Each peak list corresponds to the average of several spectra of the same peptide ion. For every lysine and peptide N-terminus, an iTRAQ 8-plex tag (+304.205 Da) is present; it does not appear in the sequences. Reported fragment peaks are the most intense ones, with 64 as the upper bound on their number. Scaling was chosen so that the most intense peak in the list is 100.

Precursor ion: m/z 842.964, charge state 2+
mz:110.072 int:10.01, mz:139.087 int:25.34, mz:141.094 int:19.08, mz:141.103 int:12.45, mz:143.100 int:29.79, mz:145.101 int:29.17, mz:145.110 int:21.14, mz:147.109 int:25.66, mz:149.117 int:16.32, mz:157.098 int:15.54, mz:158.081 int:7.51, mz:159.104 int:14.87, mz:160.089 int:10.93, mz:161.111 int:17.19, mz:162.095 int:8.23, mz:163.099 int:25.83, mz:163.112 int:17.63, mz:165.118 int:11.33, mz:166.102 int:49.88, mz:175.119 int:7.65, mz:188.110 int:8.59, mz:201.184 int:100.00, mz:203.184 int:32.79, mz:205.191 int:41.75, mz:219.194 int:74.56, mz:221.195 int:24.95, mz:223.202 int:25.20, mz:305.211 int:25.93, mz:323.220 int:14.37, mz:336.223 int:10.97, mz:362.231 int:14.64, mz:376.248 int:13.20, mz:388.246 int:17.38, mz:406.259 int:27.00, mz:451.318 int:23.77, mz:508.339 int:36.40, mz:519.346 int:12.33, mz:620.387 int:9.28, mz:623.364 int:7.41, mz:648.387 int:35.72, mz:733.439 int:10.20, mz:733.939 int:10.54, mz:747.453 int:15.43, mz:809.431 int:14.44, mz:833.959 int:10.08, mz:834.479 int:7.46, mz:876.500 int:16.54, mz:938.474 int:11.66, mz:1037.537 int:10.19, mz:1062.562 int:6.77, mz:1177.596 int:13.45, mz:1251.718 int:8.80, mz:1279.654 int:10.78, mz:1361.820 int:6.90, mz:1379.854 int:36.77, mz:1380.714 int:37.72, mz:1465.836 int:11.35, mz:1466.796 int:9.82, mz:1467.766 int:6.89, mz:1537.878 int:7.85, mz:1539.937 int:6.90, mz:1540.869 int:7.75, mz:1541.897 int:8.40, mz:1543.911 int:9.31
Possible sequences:
1. TLEVEGEN[+0.9840]GK | 99%
Mods: deamidation on N8
Calculated monoisotopic mass: 1683.9141 Da
Intensity explained: 23%
Bond coverage: 8 of 9
From protein: Dihydrolipoyl dehydrogenase (lpdA, P0A9P0)
Position in protein: 124-133
Residues the ladder does not order: G6-E7
Ion assignments: 305.211 (tag ion); 406.259 (b1); 451.318 (y1); 508.339 (y2); 519.346 (b2); 620.387 (a3); 623.364 (y3); 648.387 (b3); 747.453 (b4); 809.431 (y5); 833.959 (precursor-H2O(2+)); 876.500 (b5); 938.474 (y6); 1037.537 (y7); 1062.562 (b7); 1177.596 (b8); 1279.654 (y9)

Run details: Origin (species): Escherichia coli. Fragmentation = HCD.